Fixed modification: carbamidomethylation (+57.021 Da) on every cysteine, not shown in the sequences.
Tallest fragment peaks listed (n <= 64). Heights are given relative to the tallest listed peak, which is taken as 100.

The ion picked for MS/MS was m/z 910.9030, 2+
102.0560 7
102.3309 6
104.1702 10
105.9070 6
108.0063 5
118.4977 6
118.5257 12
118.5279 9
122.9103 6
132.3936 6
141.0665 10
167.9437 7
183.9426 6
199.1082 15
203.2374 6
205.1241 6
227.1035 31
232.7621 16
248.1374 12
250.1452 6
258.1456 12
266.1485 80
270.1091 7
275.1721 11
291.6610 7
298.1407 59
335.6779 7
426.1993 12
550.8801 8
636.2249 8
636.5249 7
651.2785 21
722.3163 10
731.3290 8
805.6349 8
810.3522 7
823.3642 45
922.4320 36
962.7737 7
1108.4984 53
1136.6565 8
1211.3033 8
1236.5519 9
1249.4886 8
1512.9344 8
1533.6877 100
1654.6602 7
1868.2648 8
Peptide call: unassigned
Observed mass: 1819.791 Da

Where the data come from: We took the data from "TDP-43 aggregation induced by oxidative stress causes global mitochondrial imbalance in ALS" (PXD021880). Material from Mus musculus was analysed. Proteins were digested with trypsin. For these measurements the instrument was Q Exactive HF. The peak lists were processed by MaxQuant, which moves fragments of known charge to their 1+ m/z.